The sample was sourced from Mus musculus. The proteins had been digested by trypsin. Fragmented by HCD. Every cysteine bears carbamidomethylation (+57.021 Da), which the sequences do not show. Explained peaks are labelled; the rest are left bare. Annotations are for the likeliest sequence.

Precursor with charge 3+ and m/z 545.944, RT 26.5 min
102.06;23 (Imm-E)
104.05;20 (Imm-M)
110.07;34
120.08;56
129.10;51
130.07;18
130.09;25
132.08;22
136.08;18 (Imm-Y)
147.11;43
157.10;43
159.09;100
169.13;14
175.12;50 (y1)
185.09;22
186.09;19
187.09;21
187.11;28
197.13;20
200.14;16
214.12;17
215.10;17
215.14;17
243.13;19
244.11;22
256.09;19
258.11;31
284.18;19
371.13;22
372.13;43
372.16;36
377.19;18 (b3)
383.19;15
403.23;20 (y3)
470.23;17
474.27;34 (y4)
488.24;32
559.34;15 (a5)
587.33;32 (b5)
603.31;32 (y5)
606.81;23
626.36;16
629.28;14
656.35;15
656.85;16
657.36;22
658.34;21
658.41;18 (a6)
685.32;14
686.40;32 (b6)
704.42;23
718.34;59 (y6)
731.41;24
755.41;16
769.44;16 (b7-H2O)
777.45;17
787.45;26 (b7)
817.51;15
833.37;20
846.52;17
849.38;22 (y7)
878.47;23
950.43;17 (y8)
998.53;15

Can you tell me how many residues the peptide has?
14 residues.

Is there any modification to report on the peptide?
No, nothing to report.

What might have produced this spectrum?
GYRPLVTMDEAVER, probability 0.99

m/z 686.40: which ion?
You are looking at b6 at m/z 686.40, which corresponds to the first 6 residues (GYRPLV), charge 1+.

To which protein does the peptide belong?
Sterol-4-alpha-carboxylate 3-dehydrogenase, decarboxylating (Nsdhl, Q9R1J0), residues 337 to 350.